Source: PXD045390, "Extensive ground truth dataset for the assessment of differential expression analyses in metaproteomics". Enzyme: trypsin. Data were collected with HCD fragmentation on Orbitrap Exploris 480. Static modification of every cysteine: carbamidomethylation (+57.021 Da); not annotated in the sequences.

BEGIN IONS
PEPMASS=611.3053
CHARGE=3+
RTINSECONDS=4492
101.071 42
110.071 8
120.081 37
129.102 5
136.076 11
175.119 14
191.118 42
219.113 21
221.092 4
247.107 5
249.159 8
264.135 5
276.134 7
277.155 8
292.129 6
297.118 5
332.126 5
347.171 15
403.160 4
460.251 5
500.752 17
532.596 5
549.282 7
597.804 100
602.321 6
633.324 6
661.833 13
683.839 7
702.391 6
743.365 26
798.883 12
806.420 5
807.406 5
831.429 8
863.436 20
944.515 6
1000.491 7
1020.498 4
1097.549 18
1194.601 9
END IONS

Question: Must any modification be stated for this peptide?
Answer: No, nothing to report.

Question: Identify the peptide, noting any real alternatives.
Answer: AFQYGAPPHGGAAFGIDR
Conf.: 0.90

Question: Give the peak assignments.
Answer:
101.071	Q immonium
110.071	H immonium
120.081	F immonium
136.076	Y immonium
175.119	y1
191.118	a2
219.113	b2
221.092	YG internal
264.135	QY-CO internal
276.134	FQ internal
292.129	QY internal
347.171	b3
460.251	y4
500.752	y10++
549.282	y11++
597.804	y12++
633.324	y13++
661.833	y14++
743.365	y15++
798.883	y16-NH3++
806.420	y8
863.436	y9
1000.491	y10
1097.549	y11
1194.601	y12